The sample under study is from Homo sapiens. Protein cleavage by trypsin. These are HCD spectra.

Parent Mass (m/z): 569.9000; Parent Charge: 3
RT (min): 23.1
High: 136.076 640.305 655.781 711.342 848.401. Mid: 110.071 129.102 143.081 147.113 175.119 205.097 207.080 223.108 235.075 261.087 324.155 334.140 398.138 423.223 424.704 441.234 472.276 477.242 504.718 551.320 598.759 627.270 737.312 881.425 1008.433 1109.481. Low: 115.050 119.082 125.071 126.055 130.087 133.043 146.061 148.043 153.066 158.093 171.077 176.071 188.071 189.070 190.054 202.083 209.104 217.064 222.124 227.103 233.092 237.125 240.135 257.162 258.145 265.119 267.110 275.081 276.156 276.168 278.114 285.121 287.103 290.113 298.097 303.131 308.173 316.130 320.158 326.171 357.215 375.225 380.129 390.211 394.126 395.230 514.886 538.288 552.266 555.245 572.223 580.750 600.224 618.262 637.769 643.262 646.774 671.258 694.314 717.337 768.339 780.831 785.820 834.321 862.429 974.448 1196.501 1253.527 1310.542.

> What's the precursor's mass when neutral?
The calculation (m/z − 1.00728) × 3 returns 1706.678 Da.

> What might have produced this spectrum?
{"M(+15.99)SYGGSTC(+57.02)HAYSNTR": 0.99}

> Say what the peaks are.
110.071 H immonium, 115.050 int. GG, 133.043 C(cam) immonium, 136.076 Y immonium, 158.093 y1-NH3, 171.077 b2-CH4SO, 175.119 y1, 202.083 int. SN, 207.080 a2, 209.104 int. HA, 217.064 b2-H2O, 235.075 b2, 276.168 y2, 278.114 int. YGG, 285.121 int. SNT-H2O, 298.097 int. C(+57.02)H, 303.131 int. SNT, 334.140 b3-CH4SO, 380.129 b3-H2O, 390.211 y3, 398.138 b3, 424.704 y7++, 477.242 y4, 504.718 y8++, 555.245 y9++, 598.759 y10++, 618.262 y11-H2O++, 627.270 y11++, 640.305 y5, 646.774 y12-H2O++, 655.781 y12++, 694.314 y6-NH3, 711.342 y6, 737.312 y13++, 780.831 y14++, 848.401 y7, 1008.433 y8, 1109.481 y9, 1196.501 y10, 1253.527 y11

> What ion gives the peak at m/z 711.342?
m/z 711.342 = y6; the last 6 residues (AYSNTR), charge 1+.